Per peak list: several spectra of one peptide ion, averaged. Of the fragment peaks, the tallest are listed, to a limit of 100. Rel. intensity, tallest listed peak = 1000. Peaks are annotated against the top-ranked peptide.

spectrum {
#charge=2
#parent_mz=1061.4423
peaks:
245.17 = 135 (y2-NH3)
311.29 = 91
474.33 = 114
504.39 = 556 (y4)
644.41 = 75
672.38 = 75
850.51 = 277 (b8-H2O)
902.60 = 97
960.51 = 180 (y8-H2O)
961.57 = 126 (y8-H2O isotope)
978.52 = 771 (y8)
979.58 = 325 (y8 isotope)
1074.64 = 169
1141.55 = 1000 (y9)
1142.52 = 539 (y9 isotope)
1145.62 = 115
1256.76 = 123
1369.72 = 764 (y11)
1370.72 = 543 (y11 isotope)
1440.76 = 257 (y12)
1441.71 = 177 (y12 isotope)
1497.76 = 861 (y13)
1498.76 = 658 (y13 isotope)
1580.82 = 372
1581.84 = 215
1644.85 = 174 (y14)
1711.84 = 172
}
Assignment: NTMMM(ox)GADLYETEDEISR
Estimated probability: 40%
Alternative assignments: NTMM(ox)MGADLYETEDEISR, probability 30%; NTM(ox)MMGADLYETEDEISR, probability 15%
Taxon: Zea mays

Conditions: The biological material was derived from Zea mays. For these spectra the fragmentation method was HCD. Fragment masses are of low resolution, good to about 0.5 m/z.